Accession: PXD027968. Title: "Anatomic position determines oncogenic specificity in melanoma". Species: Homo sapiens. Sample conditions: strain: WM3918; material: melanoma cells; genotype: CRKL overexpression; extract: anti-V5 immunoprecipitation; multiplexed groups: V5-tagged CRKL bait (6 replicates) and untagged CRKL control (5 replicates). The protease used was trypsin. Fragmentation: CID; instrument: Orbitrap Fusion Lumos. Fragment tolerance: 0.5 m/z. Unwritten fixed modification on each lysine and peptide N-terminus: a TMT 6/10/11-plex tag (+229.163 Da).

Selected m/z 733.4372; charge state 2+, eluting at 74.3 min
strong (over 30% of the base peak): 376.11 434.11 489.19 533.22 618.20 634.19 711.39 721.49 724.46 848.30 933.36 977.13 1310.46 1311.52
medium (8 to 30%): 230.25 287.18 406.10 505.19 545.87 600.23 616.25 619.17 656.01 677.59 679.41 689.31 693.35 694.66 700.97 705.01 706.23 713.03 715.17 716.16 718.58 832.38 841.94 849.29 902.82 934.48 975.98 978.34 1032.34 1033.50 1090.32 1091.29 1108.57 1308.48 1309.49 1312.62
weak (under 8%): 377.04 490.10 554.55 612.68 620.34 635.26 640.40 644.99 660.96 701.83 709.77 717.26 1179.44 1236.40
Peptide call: GFVTVDELK
Match confidence: confident, 99%
Other candidates: -
Elemental formula: C62[13C]8H114N12[15N]2O19
Precursor error: +0.3 ppm
Matched intensity: 56%
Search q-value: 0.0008
Protein's organism: Homo sapiens
Cleavage: one end was not made by the enzyme
Peak identities: {"376.11": "y1", "489.19": "y2", "618.20": "y3", "832.38": "y5", "933.36": "y6", "1032.34": "y7", "1179.44": "y8", "287.18": "b1", "434.11": "b2", "533.22": "b3", "634.19": "b4", "848.30": "b6", "1090.32": "b8", "600.23": "y3-18", "616.25": "b4-18", "406.10": "a2", "505.19": "a3", "715.17": "b5-18 or y4-18", "724.46": "precursor-18^2+", "377.04": "y1 iso1", "490.10": "y2 iso1", "619.17": "y3 iso1", "635.26": "b4 iso1", "849.29": "b6 iso1", "934.48": "y6 iso1", "1033.50": "y7 iso1", "1091.29": "b8 iso1"}